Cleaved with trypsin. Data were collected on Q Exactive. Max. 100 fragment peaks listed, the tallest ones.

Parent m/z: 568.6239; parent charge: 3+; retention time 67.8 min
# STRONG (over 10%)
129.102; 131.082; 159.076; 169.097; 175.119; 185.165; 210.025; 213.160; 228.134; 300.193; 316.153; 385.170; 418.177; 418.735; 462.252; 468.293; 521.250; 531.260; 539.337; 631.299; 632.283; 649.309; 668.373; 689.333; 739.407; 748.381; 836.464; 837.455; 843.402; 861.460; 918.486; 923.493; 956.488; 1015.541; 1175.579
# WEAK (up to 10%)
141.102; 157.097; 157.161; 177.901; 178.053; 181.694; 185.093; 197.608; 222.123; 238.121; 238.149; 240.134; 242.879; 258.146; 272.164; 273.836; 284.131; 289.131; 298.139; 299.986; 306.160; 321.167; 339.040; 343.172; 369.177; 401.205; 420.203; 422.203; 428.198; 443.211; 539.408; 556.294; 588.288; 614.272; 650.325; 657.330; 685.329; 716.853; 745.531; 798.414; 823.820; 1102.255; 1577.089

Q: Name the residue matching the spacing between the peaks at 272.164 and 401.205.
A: Between the peaks lies a gap of 129.041, matching glutamate (E), for which the residue mass is 129.043.

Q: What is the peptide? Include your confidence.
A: SAIEKC[Carbamidomethyl]PGLVQTNMR
Confidence: 99%

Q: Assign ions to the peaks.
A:
175.12,y1
306.16,y2
420.20,y3
521.25,y4
649.31,y5
748.38,y6
861.46,y7
918.49,y8
1015.54,y9
1175.58,y10
588.29,y10++
716.85,y12++
159.08,b2
272.16,b3
401.21,b4
689.33,b6
843.40,b8
422.20,b8++
956.49,b9
289.13,y2-NH3
631.30,y5-H2O
632.28,y5-NH3
316.15,y5-H2O++
131.08,a2
228.13,int VQ
240.13,int EK-H2O
258.15,int EK
418.18,int EKC[Carbamidomethyl]
428.20,int C[Carbamidomethyl]PGL
443.21,int KC[Carbamidomethyl]PG
531.26,int IEKC[Carbamidomethyl]
Probably mixed in: IVSPAEAPVPR, 2+, precursor 568.33. Ions: b2 213.16, b3 300.19, y4 468.29, y6 668.37, y7 739.41, y8 836.46, y9 923.49